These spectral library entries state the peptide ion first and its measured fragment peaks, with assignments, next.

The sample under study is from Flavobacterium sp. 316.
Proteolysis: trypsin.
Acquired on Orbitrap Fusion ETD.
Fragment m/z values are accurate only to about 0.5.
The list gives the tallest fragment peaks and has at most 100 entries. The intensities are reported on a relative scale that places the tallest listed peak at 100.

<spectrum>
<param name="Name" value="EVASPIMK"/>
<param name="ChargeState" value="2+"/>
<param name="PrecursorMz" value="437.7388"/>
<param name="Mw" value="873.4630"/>
<moz>120.2 127.2 128.1 129.1 130.1 131.1 132.2 136.1 137.1 138.2 141.1 143.1 147.2 148.1 155.1 156.1 157.2 158.1 159.2 167.1 169.1 170.1 171.3 172.3 173.2 175.2 182.3 183.1 184.2 185.2 186.2 187.2 195.2 197.3 199.2 200.3 201.2 202.2 204.1 205.2 207.2 209.3 210.3 211.2 212.2 213.3 215.2 216.2 217.2 223.3 226.2 227.2 228.2 229.2 230.2 233.2 234.2 235.1 237.2 238.1 239.2 241.2 242.3 243.1 244.6 245.2 256.2 260.2 278.2 279.1 298.3 314.4 315.3 341.2 342.2 369.2 373.2 391.3 401.2 407.3 420.1 424.2 429.3 471.3 485.4 488.4 489.3 500.3 537.3 554.4 557.3 570.4 575.4 576.4 587.3 628.3 629.2 632.4 646.4 647.4</moz>
<h>3 2 2 37 17 18 2 19 3 8 3 6 21 5 6 6 5 2 12 2 2 2 3 2 5 8 2 100 11 5 3 3 3 2 3 2 52 5 3 2 3 2 2 36 4 2 4 2 2 2 3 2 3 5 2 2 2 2 2 9 2 3 2 2 12 4 6 7 48 8 10 6 4 7 10 11 4 6 3 2 2 2 3 2 2 45 11 2 2 3 2 2 13 4 2 5 2 2 21 8</h>
<label>"" "" "" "y1-H2O" "" "" "" "" "" "" "" "" "y1" "" "" "" "" "" "" "" "" "" "" "" "" "" "" "" "" "" "" "" "" "" "" "" "a2" "" "" "" "" "" "" "b2-H2O" "" "" "" "" "" "" "" "" "" "b2" "" "" "" "" "" "" "" "" "" "" "" "" "" "y2-H2O" "y2" "" "" "" "" "" "" "b4-H2O" "" "y3" "" "" "" "" "" "y4-NH3" "" "y4" "y4 M+1" "" "" "" "y5-H2O" "" "y5" "y5 M+1" "" "y6-H2O" "y6-H2O M+1" "" "y6" "y6 M+1"</label>
</spectrum>
Confidence: 99%

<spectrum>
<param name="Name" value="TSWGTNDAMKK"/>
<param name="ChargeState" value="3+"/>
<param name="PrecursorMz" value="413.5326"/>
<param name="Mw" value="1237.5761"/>
<moz>125.2 127.2 128.1 129.1 130.1 131.1 132.2 133.1 141.1 143.1 144.1 145.2 147.2 157.1 158.0 159.1 160.1 161.1 162.1 167.2 169.2 170.1 171.1 172.1 175.2 183.1 184.2 185.2 186.1 187.1 188.4 189.1 198.0 199.2 201.1 211.1 212.2 213.2 214.1 215.2 216.1 222.1 223.3 227.1 228.3 229.2 230.1 239.3 244.2 245.3 246.1 247.2 248.7 260.2 274.1 275.3 283.2 301.2 314.4 327.4 331.2 337.3 345.2 354.1 396.0 404.3 406.4 416.3 417.3 424.1 442.2 459.2 477.3 497.3 501.3 513.4 514.4 530.4 531.4 557.3 572.3 590.3 592.4 610.3 615.5 627.4 628.4 689.6 706.4 707.5 718.6 756.2 790.2 807.5 846.5 847.4 848.3 864.4 865.5 876.4</moz>
<h>2 4 2 59 36 12 31 3 4 18 3 7 17 3 23 100 11 55 4 7 3 21 42 4 12 3 4 12 3 18 4 19 2 7 2 6 11 5 3 2 4 2 2 6 4 2 8 4 2 2 25 3 2 10 7 20 11 8 16 5 5 5 4 4 4 6 14 17 4 5 8 6 13 5 7 8 7 34 9 4 5 3 7 4 8 54 15 2 4 3 2 2 2 3 4 4 3 15 10 3</h>
<label>"" "" "" "y1-H2O" "" "" "" "" "" "" "" "" "y1" "" "" "imm W" "" "a2" "" "" "" "" "b2-H2O" "" "" "" "" "" "" "" "" "b2" "" "" "" "" "" "" "" "" "" "" "" "" "" "" "" "" "" "" "" "" "" "" "" "y2" "" "" "" "" "" "" "" "" "" "" "y3" "" "" "" "" "" "y4" "" "" "" "" "" "" "" "" "" "y5" "" "" "" "" "" "y6" "" "" "" "" "y7" "" "" "" "y8" "y8 M+1" ""</label>
</spectrum>
Confidence: 99%

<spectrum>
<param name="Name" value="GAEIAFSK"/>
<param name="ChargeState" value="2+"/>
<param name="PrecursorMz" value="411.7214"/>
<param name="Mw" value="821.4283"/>
<moz>120.2 121.2 129.1 130.1 131.1 132.2 142.1 147.1 148.1 155.2 157.1 158.2 159.2 165.2 166.1 169.1 170.1 171.3 173.2 175.1 176.1 181.1 182.2 183.1 184.2 185.2 186.2 187.3 189.2 191.2 195.2 196.5 197.1 198.2 199.3 200.2 201.1 202.0 203.2 204.2 207.2 212.4 213.1 215.2 216.2 217.2 219.1 220.2 221.2 222.2 225.2 227.0 229.2 230.1 231.1 232.2 234.2 235.2 237.2 240.2 241.3 242.3 243.2 244.1 246.1 249.2 258.1 296.2 306.2 314.3 332.2 345.2 363.3 381.3 382.3 388.2 409.3 451.5 452.2 453.3 474.3 475.4 522.4 530.3 532.2 547.4 565.5 566.3 576.2 593.5 676.4 677.5 694.5 695.4</moz>
<h>37 6 100 20 2 2 1 38 2 5 5 1 3 1 1 2 2 2 10 5 5 1 1 1 1 12 3 5 1 15 1 1 25 5 4 2 8 2 1 1 6 1 2 18 21 5 13 3 3 2 5 2 3 6 4 1 84 20 1 2 1 1 10 3 1 4 15 9 6 8 4 4 4 37 7 3 5 3 45 10 8 4 3 2 2 2 19 5 2 2 5 3 10 3</h>
<label>"imm F" "" "b2" "" "" "" "" "y1" "" "" "" "" "" "" "" "" "" "" "" "" "" "" "" "" "" "" "" "" "" "" "" "" "" "" "" "" "" "" "" "" "" "" "" "" "y2-H2O" "" "" "" "" "" "" "" "" "a3" "" "" "y2" "" "" "" "" "" "" "" "" "" "b3" "" "" "" "" "" "y3-H2O" "y3" "y3 M+1" "" "" "" "y4" "y4 M+1" "" "" "" "" "" "" "y5" "y5 M+1" "" "" "" "" "y6" "y6 M+1"</label>
</spectrum>
Confidence: 99%

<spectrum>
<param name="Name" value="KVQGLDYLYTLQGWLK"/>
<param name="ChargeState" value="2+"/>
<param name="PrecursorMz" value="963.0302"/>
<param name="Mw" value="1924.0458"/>
<moz>129.2 130.2 136.1 141.2 143.2 147.1 155.2 158.1 159.2 168.2 169.2 173.2 175.1 183.2 185.1 186.1 187.1 195.2 197.2 199.1 200.2 201.1 203.1 210.2 211.1 212.2 213.2 214.2 215.2 226.3 227.2 228.3 230.2 234.2 240.1 242.2 243.1 244.2 247.1 254.2 260.2 285.3 299.2 311.4 313.2 331.3 338.2 356.3 369.2 371.3 372.3 397.3 402.3 414.2 446.3 481.4 482.3 499.3 500.2 503.3 504.4 509.4 554.4 560.2 573.2 612.5 613.4 631.4 632.4 638.5 641.4 642.4 645.4 683.3 695.4 700.5 721.4 744.5 754.5 769.4 792.4 840.7 845.5 885.3 917.4 918.5 941.5 1008.6 1009.6 1055.6 1058.7 1081.7 1121.6 1122.6 1181.6 1233.8 1284.7 1400.8 1422.8 1570.8</moz>
<h>65 33 36 8 7 25 7 8 52 7 12 11 12 24 12 20 17 12 13 9 12 12 7 10 8 14 12 9 8 9 7 18 7 11 9 17 10 19 8 18 22 16 25 13 12 17 17 15 15 22 13 17 21 13 14 19 11 100 26 32 10 10 8 11 8 13 10 13 9 9 12 12 9 8 7 7 7 12 7 7 9 18 15 7 13 8 9 27 13 12 15 7 14 9 7 7 12 7 8 8</h>
<label>"y1-H2O" "" "imm Y" "" "" "y1" "" "" "imm W" "" "" "" "" "" "" "" "" "" "" "" "a2" "" "" "b2-H2O" "" "" "" "" "" "" "" "b2" "" "" "" "y2-H2O" "" "" "" "" "y2" "" "" "" "" "" "b3-H2O" "b3" "" "" "" "" "" "" "y3" "" "" "" "" "y4" "y4 M+1" "b5-NH3" "" "" "" "" "" "y5" "" "" "b6" "" "" "" "" "y11++" "" "y6" "" "" "" "" "y7" "" "b8" "b8 M+1" "" "y8" "y8 M+1" "" "" "" "y9" "y9 M+1" "b10" "" "y10" "" "b12" ""</label>
</spectrum>
Confidence: 99%